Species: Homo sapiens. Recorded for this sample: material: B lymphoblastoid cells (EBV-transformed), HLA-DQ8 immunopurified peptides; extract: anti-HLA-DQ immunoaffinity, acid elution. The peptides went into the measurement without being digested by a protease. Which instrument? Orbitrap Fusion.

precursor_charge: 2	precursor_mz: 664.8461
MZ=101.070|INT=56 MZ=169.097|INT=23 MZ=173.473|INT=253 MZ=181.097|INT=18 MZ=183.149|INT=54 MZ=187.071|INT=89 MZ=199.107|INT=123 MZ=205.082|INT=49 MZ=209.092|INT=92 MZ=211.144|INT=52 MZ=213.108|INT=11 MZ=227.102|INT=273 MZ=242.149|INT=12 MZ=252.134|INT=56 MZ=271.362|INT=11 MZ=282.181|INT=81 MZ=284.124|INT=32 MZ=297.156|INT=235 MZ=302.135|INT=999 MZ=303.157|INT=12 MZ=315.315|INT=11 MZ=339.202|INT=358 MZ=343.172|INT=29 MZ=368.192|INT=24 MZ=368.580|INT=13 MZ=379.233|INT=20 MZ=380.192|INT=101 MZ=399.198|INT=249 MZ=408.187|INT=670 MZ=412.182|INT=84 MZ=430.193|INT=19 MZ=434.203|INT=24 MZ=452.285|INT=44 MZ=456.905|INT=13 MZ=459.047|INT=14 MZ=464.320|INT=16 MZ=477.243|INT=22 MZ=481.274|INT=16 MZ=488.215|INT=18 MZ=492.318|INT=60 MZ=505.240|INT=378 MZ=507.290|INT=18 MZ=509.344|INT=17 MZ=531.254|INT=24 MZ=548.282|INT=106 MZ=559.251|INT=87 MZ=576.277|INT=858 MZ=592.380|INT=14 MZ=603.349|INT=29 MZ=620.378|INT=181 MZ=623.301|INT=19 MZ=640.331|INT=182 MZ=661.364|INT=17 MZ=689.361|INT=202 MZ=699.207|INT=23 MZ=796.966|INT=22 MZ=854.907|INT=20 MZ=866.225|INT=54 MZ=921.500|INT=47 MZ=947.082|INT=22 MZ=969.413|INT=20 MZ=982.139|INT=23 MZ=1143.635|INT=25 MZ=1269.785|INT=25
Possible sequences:
1) [-17.0265]-QPAQPALPIQPEG, almost certain, 99%
Monoisotopic mass: 1327.6772 Da
Bond coverage: 8 of 12
Observed mass: 1327.678 Da
Ion assignments: 101.070 is immonium Q; 169.097 is internal-PA; 181.097 is a2; 183.149 is internal-LP-CO; 187.071 is y2-H2O; 199.107 is internal-PE-CO; 205.082 is y2; 209.092 is b2; 211.144 is internal-LP; 227.102 is internal-PE; 242.149 is internal-IQ; 252.134 is a3; 282.181 is internal-PAL; 284.124 is y3-H2O; 297.156 is internal-PAQ; 302.135 is y3; 339.202 is internal-PIQ; 368.192 is internal-AQPA; 379.233 is internal-PALP; 380.192 is a4; 408.187 is b4; 412.182 is y4-H2O; 430.193 is y4; 452.285 is internal-LPIQ; 477.243 is a5; 488.215 is b5-NH3; 492.318 is internal-PALPI; 505.240 is b5; 548.282 is a6; 559.251 is b6-NH3; 576.277 is b6; 620.378 is internal-PALPIQ; 623.301 is y6-NH3; 640.331 is y6; 661.364 is a7; 689.361 is b7; 921.500 is y9